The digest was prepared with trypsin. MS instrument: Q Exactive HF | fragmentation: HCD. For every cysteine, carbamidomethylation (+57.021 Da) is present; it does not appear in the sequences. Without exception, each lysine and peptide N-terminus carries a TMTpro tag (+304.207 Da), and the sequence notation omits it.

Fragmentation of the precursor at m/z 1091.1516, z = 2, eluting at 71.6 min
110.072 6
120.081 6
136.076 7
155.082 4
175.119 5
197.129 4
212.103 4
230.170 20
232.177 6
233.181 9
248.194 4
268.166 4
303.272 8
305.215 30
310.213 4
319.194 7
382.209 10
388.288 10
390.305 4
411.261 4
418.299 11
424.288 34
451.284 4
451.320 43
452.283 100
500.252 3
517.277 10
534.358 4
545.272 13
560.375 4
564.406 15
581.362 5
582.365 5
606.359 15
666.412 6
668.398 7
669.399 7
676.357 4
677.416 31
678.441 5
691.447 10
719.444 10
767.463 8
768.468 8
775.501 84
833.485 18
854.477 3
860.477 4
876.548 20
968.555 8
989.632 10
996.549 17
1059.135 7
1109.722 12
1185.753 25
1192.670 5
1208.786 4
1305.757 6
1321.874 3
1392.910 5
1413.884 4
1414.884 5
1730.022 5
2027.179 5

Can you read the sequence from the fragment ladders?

The precursor's neutral mass is 2180.289 Da, given m/z 1091.1516 and charge 2+.

y ladder (C-terminus first), start = water + proton (19.018):
y1 451.320: +432.302 = K(+304.21)
y2 564.406: +113.086 = L/I
y3 678.441: +114.035 = N
y4 775.501: +97.060 = P
y5 876.548: +101.047 = T
y6 989.632: +113.084 = L/I
y8 1185.753: +196.121 = a gap (could be P + V, in either order)
y? 1730.022: +544.269 = an unresolved gap
From the final y ion to the full peptide (MH+): 451.27 = F with the terminal +304.21

The b series is read from the N-terminus and starts from a proton (1.007):
b1 452.283: +451.276 = F with the terminal +304.21
b3 606.359: +154.076 = a gap (could be G + P, in either order)
b4 719.444: +113.085 = L/I
b5 833.485: +114.041 = N
b6 996.549: +163.064 = Y
b8 1192.670: +196.121 = a gap (could be P + V, in either order)
b9 1305.757: +113.087 = L/I

Reading, N- to C-terminus: F[154.076 Da]LNY[196.121 Da]LTPNLK (unresolved stretches are given as masses). Read L as L or I.

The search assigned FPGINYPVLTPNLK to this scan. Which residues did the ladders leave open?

154.076 = PG (calculated 154.074)
196.121 = PV (calculated 196.121)
Whole peptide: calculated 2180.285 Da, measured 2180.289.

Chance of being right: 0.99
Fragment annotation:
451.320  y(1)
564.406  y(2)
678.441  y(3)
775.501  y(4)
876.548  y(5)
989.632  y(6)
1185.753  y(8)
1730.022  y(13)
452.283  b(1)
606.359  b(3)
719.444  b(4)
833.485  b(5)
996.549  b(6)
1192.670  b(8)
1305.757  b(9)
424.288  a(1)
691.447  a(4)
968.555  a(6)
155.082  int(PG)
197.129  int(PV)
212.103  int(PN)
268.166  int(PGI)
310.213  int(PVL)
382.209  int(PGIN)
411.261  int(PVLT)
545.272  int(PGINY)
120.081  Imm-F
136.076  Imm-Y
305.215  whole tag